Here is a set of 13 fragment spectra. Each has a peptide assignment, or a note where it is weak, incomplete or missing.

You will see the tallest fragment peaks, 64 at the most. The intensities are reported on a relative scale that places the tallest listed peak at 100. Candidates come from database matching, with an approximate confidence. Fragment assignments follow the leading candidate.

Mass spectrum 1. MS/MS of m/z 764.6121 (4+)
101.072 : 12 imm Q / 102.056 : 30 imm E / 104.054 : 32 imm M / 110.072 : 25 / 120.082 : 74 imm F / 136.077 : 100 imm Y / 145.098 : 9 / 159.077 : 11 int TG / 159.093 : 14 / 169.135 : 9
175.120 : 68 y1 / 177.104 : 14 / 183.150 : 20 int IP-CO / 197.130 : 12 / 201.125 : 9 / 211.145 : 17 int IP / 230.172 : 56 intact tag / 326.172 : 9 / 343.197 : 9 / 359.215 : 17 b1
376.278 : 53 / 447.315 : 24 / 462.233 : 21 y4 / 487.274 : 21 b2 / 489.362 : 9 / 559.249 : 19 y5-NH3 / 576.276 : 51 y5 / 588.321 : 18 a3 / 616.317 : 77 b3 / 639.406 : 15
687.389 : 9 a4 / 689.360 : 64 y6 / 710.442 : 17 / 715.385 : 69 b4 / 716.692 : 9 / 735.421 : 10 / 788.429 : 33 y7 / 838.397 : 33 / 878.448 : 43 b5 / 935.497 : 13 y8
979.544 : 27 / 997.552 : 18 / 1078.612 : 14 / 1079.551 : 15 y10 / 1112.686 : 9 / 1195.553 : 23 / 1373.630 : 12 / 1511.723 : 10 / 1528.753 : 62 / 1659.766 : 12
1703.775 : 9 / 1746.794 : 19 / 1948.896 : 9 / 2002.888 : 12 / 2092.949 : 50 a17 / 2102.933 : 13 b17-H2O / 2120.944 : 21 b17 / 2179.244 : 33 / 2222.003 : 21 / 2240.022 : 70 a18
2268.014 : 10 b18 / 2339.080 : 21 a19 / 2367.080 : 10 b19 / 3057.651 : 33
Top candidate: [+229.1629]-EQEVYMGEIPLMTSTGSFVINGTER and a calcium ion in place of two protons (+37.947 Da), position not fixed by the fragments, 0.90
Protein's organism: Cupriavidus necator

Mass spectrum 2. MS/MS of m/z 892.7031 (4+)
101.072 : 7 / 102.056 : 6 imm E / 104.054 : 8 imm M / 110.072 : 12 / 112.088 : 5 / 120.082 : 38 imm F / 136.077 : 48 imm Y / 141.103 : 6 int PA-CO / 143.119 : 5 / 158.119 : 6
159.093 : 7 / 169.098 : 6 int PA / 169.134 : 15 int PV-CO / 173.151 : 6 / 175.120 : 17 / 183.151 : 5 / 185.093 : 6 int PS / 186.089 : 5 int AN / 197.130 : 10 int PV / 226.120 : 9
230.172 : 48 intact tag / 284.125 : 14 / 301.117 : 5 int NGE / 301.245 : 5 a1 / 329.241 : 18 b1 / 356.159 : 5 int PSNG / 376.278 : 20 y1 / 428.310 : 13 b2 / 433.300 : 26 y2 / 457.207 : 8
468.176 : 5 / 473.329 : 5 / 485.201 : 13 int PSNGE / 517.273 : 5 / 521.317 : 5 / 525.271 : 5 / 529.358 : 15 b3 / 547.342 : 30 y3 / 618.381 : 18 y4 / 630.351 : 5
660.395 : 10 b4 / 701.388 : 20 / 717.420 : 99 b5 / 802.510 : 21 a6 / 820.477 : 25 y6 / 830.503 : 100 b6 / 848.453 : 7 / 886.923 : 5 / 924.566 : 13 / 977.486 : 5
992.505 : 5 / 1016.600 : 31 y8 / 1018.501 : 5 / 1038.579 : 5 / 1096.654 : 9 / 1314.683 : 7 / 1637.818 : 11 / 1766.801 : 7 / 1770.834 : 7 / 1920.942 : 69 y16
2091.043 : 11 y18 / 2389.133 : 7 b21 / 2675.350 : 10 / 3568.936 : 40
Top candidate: [+229.1629]-VVTMGIPSNGEYGIPADTMFGYPVTTANGK[+229.1629], carrying a sodium ion in place of a proton (+21.982 Da) at an undetermined site, 0.90
Protein's organism: Cupriavidus necator

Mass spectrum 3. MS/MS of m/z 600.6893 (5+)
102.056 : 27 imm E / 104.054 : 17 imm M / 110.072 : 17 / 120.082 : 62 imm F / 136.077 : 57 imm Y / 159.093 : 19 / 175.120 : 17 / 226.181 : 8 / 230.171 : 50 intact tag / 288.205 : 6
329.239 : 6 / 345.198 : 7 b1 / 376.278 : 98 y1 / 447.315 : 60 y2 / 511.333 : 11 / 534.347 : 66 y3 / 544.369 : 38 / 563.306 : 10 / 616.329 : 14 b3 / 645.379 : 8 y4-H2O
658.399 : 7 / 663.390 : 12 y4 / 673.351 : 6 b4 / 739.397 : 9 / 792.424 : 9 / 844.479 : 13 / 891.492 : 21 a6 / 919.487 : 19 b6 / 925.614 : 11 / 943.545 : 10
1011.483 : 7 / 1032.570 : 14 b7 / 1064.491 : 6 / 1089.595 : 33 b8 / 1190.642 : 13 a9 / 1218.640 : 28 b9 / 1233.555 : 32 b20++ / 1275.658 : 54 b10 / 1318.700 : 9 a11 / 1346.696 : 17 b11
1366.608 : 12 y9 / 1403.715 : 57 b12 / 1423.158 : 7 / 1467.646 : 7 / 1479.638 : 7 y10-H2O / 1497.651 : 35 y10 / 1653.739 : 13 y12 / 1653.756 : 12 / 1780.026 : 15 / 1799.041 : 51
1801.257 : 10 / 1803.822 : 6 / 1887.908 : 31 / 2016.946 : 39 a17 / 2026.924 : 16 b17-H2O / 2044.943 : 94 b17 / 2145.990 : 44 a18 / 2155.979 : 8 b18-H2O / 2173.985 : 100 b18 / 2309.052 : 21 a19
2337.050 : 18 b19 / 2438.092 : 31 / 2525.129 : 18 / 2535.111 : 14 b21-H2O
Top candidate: [+229.1629]-DRDGFVLGEGAGVMMLEEYESAK[+229.1629], carrying a calcium ion in place of two protons (+37.947 Da) at an undetermined site, 0.90
Protein's organism: Cupriavidus necator

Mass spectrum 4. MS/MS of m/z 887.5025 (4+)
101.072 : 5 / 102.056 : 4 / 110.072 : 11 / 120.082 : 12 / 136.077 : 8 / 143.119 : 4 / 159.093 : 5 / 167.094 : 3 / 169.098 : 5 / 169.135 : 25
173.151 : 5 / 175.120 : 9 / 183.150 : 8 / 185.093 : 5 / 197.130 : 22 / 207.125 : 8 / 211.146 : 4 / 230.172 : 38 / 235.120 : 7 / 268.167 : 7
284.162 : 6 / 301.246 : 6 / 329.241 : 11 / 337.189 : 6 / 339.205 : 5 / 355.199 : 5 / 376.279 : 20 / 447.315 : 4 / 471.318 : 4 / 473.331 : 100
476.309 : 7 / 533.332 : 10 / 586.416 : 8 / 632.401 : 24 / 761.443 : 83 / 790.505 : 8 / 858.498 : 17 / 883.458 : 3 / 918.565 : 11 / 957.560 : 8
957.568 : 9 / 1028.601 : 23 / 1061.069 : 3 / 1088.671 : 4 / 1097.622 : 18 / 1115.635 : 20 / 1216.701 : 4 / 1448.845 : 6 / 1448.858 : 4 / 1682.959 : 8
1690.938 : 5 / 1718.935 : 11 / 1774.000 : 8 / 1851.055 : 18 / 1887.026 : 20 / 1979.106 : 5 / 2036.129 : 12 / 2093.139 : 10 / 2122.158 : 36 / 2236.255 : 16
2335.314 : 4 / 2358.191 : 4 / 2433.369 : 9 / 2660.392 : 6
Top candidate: no peptide assigned

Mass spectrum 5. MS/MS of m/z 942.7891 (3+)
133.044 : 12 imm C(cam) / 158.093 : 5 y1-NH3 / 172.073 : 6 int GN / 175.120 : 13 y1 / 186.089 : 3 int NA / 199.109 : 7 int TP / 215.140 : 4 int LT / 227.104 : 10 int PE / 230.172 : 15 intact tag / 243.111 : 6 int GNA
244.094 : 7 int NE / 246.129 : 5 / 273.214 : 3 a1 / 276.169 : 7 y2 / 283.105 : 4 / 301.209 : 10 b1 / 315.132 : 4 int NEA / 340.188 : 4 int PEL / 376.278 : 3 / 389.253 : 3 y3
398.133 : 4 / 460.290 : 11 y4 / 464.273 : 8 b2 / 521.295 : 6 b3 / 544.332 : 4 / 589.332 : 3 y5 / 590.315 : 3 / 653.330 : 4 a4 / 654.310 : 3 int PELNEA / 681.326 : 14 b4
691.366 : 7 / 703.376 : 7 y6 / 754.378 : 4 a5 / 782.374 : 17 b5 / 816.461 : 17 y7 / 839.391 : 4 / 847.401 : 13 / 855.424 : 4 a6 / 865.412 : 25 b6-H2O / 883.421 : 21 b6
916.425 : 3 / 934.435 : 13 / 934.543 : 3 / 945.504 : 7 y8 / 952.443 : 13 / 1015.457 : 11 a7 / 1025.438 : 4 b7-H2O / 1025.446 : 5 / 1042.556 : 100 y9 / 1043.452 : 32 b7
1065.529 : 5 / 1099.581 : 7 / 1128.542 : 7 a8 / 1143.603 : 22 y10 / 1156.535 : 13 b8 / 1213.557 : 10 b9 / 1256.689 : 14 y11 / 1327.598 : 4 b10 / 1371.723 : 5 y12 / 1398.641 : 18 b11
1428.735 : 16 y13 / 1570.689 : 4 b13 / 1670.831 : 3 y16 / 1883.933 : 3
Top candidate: [+229.1629]-AYGC[+57.0215]TTC[+57.0215]IGNAGDLTPELNEAITR, 0.99
Bonds covered: 23 of 23
Protein's organism: Cupriavidus necator

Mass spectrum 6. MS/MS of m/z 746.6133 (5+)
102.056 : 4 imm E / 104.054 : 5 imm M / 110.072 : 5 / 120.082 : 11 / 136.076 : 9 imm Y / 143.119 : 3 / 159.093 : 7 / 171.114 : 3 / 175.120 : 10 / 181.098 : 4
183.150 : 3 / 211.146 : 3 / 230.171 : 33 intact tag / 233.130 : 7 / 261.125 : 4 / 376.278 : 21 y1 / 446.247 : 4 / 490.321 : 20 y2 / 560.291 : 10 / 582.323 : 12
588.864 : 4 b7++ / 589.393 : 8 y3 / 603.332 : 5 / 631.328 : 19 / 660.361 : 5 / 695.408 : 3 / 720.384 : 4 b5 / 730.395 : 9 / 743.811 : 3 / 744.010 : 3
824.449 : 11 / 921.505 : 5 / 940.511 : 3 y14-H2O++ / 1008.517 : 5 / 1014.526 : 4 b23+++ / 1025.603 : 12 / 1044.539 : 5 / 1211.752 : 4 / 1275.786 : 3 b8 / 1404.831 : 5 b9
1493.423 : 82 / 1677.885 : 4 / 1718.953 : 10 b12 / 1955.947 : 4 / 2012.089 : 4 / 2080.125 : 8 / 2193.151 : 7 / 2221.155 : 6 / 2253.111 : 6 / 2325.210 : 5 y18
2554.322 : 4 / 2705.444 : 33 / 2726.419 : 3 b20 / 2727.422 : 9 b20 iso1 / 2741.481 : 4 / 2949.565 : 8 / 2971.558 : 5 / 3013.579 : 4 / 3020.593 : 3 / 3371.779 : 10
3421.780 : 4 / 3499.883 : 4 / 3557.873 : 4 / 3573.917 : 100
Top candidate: [+229.1629]-YAGQAVK[+229.1629]VEGQELLVMREEDIMAVVNK[+229.1629], carrying a sodium ion in place of a proton (+21.982 Da) at an undetermined site, 0.40

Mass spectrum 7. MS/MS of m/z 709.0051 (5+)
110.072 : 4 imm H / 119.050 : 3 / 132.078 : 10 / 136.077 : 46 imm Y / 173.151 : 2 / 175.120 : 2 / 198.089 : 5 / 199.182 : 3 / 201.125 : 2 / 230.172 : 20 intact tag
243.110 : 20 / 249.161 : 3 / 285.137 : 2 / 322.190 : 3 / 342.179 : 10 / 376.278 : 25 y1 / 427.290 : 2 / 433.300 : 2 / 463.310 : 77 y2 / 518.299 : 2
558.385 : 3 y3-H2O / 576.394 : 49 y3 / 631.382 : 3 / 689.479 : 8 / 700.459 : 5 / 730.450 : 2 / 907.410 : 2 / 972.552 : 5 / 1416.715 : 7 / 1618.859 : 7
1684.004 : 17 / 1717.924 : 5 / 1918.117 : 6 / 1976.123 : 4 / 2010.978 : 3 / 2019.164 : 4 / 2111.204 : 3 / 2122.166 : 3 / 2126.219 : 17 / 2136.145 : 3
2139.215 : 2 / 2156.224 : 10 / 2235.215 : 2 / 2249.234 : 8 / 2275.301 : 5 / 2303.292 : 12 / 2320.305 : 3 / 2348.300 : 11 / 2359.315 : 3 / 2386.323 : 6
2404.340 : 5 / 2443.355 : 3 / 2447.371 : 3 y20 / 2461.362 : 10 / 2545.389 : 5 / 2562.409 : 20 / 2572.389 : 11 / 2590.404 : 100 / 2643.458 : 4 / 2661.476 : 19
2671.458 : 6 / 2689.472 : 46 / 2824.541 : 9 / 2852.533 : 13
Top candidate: [+229.1629]-LTHAPVVFELALDALRDTGLPLYTEISK[+229.1629], 0.60

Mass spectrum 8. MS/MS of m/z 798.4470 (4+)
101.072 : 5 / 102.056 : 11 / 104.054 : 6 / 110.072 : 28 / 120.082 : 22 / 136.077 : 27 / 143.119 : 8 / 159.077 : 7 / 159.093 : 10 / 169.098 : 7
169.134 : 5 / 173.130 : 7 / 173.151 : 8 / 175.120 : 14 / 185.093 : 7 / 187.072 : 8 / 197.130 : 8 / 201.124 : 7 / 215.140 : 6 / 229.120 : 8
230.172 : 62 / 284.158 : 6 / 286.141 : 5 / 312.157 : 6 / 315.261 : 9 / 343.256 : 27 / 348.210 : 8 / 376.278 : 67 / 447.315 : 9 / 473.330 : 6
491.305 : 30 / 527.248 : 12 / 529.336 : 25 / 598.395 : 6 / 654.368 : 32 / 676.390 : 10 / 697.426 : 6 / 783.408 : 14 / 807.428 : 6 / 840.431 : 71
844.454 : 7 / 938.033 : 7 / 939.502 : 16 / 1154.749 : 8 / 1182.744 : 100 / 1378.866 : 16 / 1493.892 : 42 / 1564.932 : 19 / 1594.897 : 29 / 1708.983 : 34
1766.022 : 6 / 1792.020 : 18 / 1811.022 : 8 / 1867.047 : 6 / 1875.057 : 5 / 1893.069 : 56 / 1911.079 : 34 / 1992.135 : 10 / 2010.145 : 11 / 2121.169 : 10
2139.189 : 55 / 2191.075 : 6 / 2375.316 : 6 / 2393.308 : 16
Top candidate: unknown

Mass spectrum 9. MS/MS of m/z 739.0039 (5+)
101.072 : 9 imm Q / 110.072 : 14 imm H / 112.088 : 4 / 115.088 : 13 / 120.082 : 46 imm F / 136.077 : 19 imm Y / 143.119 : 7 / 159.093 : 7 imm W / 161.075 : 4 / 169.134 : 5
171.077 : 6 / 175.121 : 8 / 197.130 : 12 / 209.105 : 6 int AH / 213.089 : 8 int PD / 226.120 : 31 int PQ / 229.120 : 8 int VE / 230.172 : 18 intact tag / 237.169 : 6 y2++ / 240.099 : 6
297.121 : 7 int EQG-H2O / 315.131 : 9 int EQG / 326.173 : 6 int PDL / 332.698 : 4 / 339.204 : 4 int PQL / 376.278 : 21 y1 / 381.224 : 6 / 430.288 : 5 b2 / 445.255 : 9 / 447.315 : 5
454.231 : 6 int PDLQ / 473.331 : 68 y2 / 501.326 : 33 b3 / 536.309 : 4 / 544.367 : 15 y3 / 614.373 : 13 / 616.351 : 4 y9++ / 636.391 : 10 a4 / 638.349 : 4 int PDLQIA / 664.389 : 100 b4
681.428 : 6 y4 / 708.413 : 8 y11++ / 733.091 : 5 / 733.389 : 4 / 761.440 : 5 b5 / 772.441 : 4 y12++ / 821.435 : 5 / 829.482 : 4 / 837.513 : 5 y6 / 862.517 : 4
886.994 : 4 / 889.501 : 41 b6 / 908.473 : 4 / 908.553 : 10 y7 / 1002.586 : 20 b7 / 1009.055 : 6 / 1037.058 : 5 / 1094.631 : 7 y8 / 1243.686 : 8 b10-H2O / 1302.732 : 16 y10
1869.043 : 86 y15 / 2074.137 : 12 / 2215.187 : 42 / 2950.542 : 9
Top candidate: [+229.1629]-ISAYPQLSTAVEQGFPDLQIAHWAGVHAPK[+229.1629] via the M+1 peak, 0.98
Bonds covered: 18 of 29

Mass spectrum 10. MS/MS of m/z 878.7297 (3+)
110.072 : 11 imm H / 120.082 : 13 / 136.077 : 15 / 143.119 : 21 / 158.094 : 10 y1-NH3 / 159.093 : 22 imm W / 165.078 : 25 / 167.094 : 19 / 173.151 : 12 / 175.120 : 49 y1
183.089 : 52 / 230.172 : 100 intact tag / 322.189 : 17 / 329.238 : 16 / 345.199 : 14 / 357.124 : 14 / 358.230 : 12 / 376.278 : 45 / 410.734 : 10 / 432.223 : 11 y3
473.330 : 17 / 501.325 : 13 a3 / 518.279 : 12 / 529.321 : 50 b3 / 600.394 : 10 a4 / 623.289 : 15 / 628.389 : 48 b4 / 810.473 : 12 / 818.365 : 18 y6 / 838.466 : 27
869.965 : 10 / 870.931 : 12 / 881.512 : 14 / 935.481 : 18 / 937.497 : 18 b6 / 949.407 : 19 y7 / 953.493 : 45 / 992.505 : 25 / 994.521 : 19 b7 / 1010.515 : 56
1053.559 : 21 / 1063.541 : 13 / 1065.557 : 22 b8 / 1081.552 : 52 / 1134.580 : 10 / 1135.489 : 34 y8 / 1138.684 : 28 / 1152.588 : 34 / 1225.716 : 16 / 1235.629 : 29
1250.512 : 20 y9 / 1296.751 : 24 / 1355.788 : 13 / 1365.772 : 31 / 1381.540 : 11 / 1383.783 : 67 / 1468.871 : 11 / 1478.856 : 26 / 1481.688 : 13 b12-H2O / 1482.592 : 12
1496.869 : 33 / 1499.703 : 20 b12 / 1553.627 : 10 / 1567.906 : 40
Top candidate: [+229.1629]-IGEVH[+57.0215]DGAATM[+15.9949]DWMEQEQER, 0.60 / [+229.1629]-LGEVH[+57.0215]DGAATM[+15.9949]DWMEQEQER, 0.15

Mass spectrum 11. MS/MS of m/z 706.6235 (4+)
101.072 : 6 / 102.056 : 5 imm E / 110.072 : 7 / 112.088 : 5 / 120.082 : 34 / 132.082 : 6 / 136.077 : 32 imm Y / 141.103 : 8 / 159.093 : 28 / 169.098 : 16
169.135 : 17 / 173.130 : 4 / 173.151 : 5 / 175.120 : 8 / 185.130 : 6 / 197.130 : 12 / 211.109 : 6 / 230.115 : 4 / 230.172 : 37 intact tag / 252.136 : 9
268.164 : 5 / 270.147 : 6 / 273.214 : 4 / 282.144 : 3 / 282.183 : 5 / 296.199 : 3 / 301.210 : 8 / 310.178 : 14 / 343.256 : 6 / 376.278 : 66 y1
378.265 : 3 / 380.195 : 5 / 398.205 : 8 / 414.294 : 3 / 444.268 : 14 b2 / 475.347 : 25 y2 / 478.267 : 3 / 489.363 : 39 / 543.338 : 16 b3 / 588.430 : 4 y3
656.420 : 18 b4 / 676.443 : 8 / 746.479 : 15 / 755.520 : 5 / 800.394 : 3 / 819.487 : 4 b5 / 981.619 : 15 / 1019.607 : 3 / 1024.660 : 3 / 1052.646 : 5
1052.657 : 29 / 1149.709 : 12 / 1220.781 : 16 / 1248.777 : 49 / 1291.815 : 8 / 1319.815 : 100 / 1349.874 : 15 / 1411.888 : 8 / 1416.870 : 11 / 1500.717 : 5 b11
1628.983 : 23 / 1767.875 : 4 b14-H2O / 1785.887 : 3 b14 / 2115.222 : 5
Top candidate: [+229.1629]-VDVIYTNTDNNVVSAYESLVK[+229.1629], carrying a sodium ion in place of a proton (+21.982 Da) at an undetermined site, 0.40

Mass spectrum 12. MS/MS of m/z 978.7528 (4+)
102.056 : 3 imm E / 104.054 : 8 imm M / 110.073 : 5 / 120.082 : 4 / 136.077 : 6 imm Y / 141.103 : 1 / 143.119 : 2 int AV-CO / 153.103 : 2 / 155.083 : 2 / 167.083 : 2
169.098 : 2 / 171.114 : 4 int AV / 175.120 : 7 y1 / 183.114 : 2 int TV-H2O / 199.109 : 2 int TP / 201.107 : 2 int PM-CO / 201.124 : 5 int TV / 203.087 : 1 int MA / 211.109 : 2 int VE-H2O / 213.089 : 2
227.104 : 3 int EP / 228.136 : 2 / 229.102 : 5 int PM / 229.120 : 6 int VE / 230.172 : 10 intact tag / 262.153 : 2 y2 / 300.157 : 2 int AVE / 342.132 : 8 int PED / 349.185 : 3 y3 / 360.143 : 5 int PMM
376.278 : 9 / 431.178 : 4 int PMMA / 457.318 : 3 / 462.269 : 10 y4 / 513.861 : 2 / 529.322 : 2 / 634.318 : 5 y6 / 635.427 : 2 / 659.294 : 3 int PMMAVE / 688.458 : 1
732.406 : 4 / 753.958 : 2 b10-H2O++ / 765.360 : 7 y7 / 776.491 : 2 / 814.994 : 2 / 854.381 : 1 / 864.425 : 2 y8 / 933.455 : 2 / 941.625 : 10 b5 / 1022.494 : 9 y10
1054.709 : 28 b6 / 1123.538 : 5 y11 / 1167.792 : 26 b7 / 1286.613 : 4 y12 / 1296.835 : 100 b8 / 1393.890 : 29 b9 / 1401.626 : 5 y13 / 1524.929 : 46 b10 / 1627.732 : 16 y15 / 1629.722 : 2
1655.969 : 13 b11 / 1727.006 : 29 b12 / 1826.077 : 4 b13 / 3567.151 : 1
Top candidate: [+229.1629]-K[+229.1629]ASPVLLEPMMAVEVETPEDYTGTVMGDLSSR via the M+1 peak, 0.99
Bonds covered: 21 of 31
Protein's organism: Cupriavidus necator

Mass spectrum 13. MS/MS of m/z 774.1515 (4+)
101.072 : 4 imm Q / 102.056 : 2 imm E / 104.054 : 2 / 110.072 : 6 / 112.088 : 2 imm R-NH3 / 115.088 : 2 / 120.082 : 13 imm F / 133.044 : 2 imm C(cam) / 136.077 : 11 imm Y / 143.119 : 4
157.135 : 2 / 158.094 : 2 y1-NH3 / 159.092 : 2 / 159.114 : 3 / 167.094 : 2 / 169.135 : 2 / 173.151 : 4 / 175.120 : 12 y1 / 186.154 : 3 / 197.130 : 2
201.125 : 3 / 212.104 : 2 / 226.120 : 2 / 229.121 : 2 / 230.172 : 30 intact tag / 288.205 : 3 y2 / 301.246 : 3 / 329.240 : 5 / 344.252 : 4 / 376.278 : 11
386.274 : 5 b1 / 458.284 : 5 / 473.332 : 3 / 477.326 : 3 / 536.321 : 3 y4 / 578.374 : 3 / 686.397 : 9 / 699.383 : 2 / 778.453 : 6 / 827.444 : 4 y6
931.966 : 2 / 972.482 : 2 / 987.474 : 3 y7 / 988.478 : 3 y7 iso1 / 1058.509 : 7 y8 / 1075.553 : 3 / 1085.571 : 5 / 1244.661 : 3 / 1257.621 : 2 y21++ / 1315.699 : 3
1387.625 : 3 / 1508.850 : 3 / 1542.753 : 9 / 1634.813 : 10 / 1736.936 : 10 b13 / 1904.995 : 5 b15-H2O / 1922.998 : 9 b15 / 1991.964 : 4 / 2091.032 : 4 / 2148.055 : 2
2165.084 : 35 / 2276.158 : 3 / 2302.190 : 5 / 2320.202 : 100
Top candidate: [+229.1629]-RPPP[+15.9949]PTDRDAFLQEGIAC[+57.0215]YQTFLR, 0.05 / [+229.1629]-RPPPP[+15.9949]TDRDAFLQEGIAC[+57.0215]YQTFLR, 0.05 / [+229.1629]-RP[+15.9949]PPPTDRDAFLQEGIAC[+57.0215]YQTFLR, 0.05 / [+229.1629]-RPP[+15.9949]PPTDRDAFLQEGIAC[+57.0215]YQTFLR, 0.05

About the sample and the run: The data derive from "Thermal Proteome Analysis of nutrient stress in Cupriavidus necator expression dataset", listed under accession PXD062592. The material is from Cupriavidus necator H16. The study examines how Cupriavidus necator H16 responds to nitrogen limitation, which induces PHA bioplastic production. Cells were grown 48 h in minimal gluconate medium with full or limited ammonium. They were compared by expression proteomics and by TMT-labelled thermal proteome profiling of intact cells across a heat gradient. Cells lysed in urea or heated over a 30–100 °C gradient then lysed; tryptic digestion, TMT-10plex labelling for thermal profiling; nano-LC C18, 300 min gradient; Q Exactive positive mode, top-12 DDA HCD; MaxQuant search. Cleavage enzyme: trypsin. Run on Q Exactive. Fragment m/z values are singly charged equivalents where a charge could be assigned, and as recorded otherwise.